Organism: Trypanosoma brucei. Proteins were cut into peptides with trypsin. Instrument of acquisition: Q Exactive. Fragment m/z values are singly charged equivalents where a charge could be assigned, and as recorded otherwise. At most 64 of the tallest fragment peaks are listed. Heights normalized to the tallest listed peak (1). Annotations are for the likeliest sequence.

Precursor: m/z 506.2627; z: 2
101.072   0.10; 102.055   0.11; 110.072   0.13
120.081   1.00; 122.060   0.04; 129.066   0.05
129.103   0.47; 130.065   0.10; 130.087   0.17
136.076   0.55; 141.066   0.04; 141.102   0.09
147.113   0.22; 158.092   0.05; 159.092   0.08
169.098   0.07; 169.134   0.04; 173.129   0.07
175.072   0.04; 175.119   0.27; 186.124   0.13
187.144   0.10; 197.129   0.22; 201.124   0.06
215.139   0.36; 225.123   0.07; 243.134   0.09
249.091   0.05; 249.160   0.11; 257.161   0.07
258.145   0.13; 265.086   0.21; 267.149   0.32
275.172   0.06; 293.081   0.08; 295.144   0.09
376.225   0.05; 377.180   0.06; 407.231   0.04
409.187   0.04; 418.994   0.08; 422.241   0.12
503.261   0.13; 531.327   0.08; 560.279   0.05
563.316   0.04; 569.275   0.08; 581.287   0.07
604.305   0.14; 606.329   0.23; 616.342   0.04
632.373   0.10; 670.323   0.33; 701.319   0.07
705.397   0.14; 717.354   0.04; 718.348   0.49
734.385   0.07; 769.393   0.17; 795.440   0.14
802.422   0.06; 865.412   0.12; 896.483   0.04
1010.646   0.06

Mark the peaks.
147.113 y1+ +K
275.172 y2+ +Q
422.241 y3+ +F
569.275 y4+ +M(ox)
670.323 y5+ +T
769.393 y6+ +V
243.134 b2+ +EL
865.412 b7+
129.103 y1-H2O+
130.087 y1-NH3+
257.161 y2-H2O+
258.145 y2-NH3+
606.329 y5-CH4SO+
705.397 y6-CH4SO+
225.123 b2-H2O+
102.055 a1+
215.139 a2+
101.072 imm. Q
120.081 imm. F

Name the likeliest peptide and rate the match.
1. ELVTM(ox)FQK (confidence 0.99)

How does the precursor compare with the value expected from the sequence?
The calculated value is m/z 506.2626, and the resulting error is +0.2 ppm.